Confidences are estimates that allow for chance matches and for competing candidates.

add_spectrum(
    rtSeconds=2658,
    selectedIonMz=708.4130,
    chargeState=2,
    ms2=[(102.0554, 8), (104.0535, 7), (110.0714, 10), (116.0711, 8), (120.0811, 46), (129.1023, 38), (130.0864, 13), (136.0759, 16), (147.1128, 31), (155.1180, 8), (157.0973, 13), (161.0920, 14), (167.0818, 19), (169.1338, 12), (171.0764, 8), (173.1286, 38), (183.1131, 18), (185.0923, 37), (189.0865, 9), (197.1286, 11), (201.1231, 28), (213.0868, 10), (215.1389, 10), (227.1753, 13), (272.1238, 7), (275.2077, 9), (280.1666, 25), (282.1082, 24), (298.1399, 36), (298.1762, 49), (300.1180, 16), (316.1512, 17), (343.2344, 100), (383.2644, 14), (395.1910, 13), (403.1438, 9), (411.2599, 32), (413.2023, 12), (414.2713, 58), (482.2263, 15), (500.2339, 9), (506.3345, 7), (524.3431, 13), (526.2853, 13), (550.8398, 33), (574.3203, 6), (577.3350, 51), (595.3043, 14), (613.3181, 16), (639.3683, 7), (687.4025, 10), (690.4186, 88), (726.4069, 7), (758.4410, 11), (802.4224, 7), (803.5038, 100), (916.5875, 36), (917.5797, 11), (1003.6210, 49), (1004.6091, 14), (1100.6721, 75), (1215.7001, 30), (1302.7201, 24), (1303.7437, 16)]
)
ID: LSDPSLIIYAPVK
Confidence: 0.99
Modified residues: none; Precursor error: +3.0 ppm; Backbone bonds with an ion: 11 of 12; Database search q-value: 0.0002; Neutral mass: 1414.811 Da
Identified fragments: 147.1128 is y1, 343.2344 is y3, 414.2713 is y4, 577.3350 is y5, 690.4186 is y6, 803.5038 is y7, 916.5875 is y8, 1003.6210 is y9, 1100.6721 is y10, 550.8398 is y10²⁺, 1215.7001 is y11, 1302.7201 is y12, 201.1231 is b2, 316.1512 is b3, 413.2023 is b4, 500.2339 is b5, 613.3181 is b6, 726.4069 is b7, 129.1023 is y1-H2O, 130.0864 is y1-NH3, 183.1131 is b2-H2O, 298.1399 is b3-H2O, 395.1910 is b4-H2O, 482.2263 is b5-H2O, 595.3043 is b6-H2O, 173.1286 is a2, 157.0973 is internal PS-CO, 167.0818 is internal PS-H2O, 169.1338 is internal PV-CO, 185.0923 is internal PS, 197.1286 is internal PV, 213.0868 is internal DP, 227.1753 is internal LI, 280.1666 is internal PSL-H2O, 282.1082 is internal SDP-H2O, 298.1762 is internal PSL, 300.1180 is internal SDP, 411.2599 is internal PSLI, 524.3431 is internal PSLII, 136.0759 is Imm-Y

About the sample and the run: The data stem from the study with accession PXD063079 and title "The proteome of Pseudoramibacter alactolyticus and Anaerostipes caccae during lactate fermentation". Species listed for the study: Anaerostipes caccae and Pseudoramibacter alactolyticus. The digest was prepared with trypsin. Mass spectrometer: Q Exactive. Fragmentation method: HCD.